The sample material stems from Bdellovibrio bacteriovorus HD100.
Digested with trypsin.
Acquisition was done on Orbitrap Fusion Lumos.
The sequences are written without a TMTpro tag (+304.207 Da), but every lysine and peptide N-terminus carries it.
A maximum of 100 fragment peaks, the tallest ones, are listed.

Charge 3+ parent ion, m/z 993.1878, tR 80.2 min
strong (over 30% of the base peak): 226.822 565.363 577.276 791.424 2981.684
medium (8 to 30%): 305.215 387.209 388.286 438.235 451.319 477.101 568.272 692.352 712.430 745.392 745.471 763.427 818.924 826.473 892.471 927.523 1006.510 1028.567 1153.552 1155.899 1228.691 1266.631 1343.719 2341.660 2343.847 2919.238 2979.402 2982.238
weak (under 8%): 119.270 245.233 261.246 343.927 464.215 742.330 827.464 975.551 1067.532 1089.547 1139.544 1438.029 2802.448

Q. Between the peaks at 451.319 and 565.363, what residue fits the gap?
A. Peak-to-peak difference 114.044; matches asparagine (N), residue mass 114.043.

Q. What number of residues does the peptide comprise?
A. 21 residues.

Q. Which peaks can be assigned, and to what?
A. {"451.319": "y(1)", "565.363": "y(2)", "712.430": "y(3)", "826.473": "y(4)", "927.523": "y(5)", "1028.567": "y(6)", "1228.691": "y(8)", "692.352": "b(4)", "791.424": "b(5)", "892.471": "b(6)", "1006.510": "b(7)", "1153.552": "b(8)", "1266.631": "b(9)", "1089.547": "b(8)-CH4SO", "763.427": "a(5)", "464.215": "int TTNF", "305.215": "tag ion"}

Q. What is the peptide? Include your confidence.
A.
  NEGSVTNM(ox)IQQLNSLTTNFNK, 0.99

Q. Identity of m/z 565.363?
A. The annotation at m/z 565.363 is y(2), which stands for the last 2 residues (NK), charge 1+.

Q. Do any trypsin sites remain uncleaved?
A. It has none.

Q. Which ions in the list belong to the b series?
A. b4, b5, b6, b7, b8 and b9.

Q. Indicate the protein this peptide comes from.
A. ABC-type organic solvent resistance transport system substrate-bindin protein (Bd3803, Q6MGW6), residues 162 to 182.